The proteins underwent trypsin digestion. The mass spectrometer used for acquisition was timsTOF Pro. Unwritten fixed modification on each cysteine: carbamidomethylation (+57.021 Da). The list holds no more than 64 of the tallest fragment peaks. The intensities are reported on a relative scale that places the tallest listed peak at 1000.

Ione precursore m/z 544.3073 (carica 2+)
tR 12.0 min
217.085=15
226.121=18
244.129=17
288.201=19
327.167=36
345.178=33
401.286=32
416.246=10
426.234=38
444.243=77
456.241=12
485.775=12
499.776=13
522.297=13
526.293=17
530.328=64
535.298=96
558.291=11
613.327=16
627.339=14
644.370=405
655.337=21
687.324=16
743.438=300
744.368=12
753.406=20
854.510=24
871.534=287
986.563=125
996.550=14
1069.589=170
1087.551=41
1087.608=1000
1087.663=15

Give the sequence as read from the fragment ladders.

Precursor record: m/z 544.3073 | charge 2+ | neutral mass 1086.600 Da.

y ladder (C-terminus first), start = water + proton (19.018):
y2 288.201: +269.183 = a gap that could be L/I + R
y3 401.286: +113.085 = L/I
y4 530.328: +129.042 = E
y5 644.370: +114.042 = N
y6 743.438: +99.068 = V
y7 871.534: +128.096 = K
y8 986.563: +115.029 = D
From the final y ion to the full peptide (MH+): 101.04 = T

For the b series, read from the N-terminus and start from a proton (1.007):
b2 217.085: +216.078 = a gap that could be D + T, or E + S
b3 345.178: +128.093 = K
b4 444.243: +99.065 = V
b5 558.291: +114.048 = N
b6 687.324: +129.033 = E
Spacing between the final b ion and MH+ minus water: 382.27 = an unassigned stretch

The steps fix TDKVNEL<269.183>, where a mass stands for residues that they leave open. Any L could be I.

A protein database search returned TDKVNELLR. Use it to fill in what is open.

- LR: calculated 269.185, observed 269.183
The peptide's calculated mass is 1086.603 Da.

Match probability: 99%
Labelled peaks:
217.085	b2
244.129	internal-DK
288.201	y2
327.167	b3-H2O
345.178	b3
401.286	y3
416.246	a4
426.234	b4-H2O
444.243	b4
456.241	internal-VNEL
530.328	y4
535.298	precursor-H2O++
558.291	b5
627.339	y5-NH3
644.370	y5
687.324	b6
743.438	y6
854.510	y7-NH3
871.534	y7
986.563	y8
1087.608	precursor